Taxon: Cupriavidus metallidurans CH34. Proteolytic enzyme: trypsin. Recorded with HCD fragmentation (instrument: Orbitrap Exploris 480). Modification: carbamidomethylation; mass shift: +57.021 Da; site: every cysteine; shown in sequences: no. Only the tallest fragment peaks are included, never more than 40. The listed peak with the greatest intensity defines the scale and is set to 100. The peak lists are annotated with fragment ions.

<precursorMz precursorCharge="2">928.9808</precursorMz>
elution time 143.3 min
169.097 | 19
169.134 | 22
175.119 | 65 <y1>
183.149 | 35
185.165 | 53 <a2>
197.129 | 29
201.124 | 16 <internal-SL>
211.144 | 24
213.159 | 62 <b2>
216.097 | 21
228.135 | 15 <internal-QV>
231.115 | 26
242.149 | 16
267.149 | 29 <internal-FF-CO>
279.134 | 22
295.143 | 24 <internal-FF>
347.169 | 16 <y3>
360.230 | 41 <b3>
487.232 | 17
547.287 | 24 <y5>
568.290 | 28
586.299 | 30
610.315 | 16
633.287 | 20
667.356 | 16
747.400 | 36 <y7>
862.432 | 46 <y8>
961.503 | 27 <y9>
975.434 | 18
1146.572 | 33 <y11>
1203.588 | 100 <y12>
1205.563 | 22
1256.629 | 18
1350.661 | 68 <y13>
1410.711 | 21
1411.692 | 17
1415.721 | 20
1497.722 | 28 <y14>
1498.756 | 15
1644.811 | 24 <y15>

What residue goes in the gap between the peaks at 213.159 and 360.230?
It works out to 147.071, which fits phenylalanine (F) (residue mass 147.068).

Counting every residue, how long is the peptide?
17 amino acid residues.

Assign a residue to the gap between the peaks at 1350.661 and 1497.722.
The difference is 147.061, which corresponds to phenylalanine (F), residue mass 147.068.

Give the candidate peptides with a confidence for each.
LVFFFGGQVDSLSIGDR
Est. probability: 0.99

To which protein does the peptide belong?
DUF3047 domain-containing protein (Rmet_5933, Q1LAN4), residues 128 to 144.

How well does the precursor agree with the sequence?
We calculate m/z 928.9807, so the error is +0.1 ppm.

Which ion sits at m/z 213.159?
It is b2 at m/z 213.159: the first 2 residues (LV), charge 1+.

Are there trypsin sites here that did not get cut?
None were missed.